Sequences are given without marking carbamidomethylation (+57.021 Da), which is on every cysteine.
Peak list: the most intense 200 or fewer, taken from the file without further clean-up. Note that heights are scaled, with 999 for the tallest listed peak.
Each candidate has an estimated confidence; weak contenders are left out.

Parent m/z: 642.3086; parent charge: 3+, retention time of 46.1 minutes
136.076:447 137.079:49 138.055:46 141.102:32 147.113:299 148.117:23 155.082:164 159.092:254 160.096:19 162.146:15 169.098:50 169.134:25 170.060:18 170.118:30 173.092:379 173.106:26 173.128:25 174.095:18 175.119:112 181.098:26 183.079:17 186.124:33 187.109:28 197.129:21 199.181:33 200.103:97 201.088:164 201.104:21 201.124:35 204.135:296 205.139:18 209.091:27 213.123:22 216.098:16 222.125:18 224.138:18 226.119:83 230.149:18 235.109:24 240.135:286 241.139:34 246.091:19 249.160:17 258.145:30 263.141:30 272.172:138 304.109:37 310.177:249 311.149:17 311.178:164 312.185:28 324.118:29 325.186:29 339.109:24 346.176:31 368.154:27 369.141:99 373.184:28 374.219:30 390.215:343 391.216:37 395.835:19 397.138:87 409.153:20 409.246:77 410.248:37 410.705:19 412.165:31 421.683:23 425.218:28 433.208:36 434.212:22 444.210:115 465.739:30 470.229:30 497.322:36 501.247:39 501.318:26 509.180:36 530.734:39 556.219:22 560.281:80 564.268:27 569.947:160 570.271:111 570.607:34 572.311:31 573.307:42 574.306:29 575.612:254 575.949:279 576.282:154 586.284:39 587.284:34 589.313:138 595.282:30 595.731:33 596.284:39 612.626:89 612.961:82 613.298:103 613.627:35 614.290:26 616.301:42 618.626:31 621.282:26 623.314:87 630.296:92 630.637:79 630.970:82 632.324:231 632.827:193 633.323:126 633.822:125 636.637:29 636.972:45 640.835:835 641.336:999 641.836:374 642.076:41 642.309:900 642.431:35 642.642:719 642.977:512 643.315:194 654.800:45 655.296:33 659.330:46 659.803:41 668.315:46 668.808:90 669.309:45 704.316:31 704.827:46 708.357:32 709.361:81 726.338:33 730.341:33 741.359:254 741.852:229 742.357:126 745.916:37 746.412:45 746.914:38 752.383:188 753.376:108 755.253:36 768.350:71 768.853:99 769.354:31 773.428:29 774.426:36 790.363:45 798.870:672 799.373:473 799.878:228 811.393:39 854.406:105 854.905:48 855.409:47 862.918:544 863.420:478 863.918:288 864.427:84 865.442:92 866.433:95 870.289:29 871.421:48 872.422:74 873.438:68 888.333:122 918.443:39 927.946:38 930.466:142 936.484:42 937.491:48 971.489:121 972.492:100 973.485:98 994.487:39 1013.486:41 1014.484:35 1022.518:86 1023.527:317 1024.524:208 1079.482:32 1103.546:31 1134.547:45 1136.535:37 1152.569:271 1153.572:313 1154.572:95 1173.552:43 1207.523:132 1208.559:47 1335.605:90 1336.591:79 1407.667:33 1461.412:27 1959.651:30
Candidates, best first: {"AEKDSERDELYAQWGK": 0.99}
Molecular formula: C83H125N23O30
Theoretical neutral mass: 1923.8963 Da
Precursor error: +4.0 ppm
Protein match: BUD13 homolog (BUD13, Q9BRD0)
Protein positions: 484-499
Organism: Homo sapiens
Residues whose order the peaks leave open: S5-D8
Identified fragments: precursor³⁺ at 642.309; precursor³⁺+i at 642.642; y13²⁺ at 798.870; y14²⁺ at 862.918; precursor³⁺+2i at 642.977; y14²⁺+i at 863.420; y13²⁺+i at 799.373; immonium Y at 136.076; a2 at 173.092; y3 at 390.215; y1 at 147.113; y2 at 204.135; y14²⁺+2i at 863.918; int EK-H2O at 240.135; y14³⁺+i at 575.949; y12²⁺ at 741.359; immonium W at 159.092; y14³⁺ at 575.612; y13²⁺+2i at 799.878; precursor³⁺+3i at 643.315; y6 at 752.383; b2 at 201.088; y14³⁺+2i at 576.282; y5 at 589.313; b4 at 444.210; y14-NH3²⁺ at 854.406; b13²⁺+i at 768.853; int AQ at 200.103; y7 at 865.442; b11²⁺ at 668.808; y14²⁺+3i at 864.427; b11 at 1336.591; b13²⁺ at 768.350; immonium Y+i at 137.079; y14-NH3²⁺+i at 854.905; y14-NH3²⁺+2i at 855.409; y13-NH3²⁺ at 790.363; precursor-NH3³⁺+i at 636.972; b11²⁺+i at 669.309; b10 at 1173.552; b11-H2O²⁺ at 659.803; b9²⁺ at 530.734; y15-H2O²⁺ at 918.443; y8 at 994.487; y4-NH3 at 501.247; y3+i at 391.216; int EK-H2O+i at 241.139; y2-H2O at 186.124; b12 at 1407.667; b13²⁺+2i at 769.354; b12²⁺ at 704.316; y15³⁺ at 618.626; int EK at 258.145; precursor-NH3³⁺ at 636.637; y3-NH3 at 373.184; y2-NH3 at 187.109; int YA at 235.109; y1+i at 148.117; immonium W+i at 160.096; y2+i at 205.139; int EK-CO at 230.149; a2+i at 174.095; b2-H2O at 183.079

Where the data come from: Source organism: Homo sapiens. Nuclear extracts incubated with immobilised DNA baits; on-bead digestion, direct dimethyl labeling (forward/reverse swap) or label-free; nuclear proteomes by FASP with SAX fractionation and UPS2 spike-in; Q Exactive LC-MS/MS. Sample details: treatment: SP1 motif DNA; method: label-free; digestion: trypsin and LysC. Proteins were proteolysed with trypsin. Fragment ions were generated by HCD.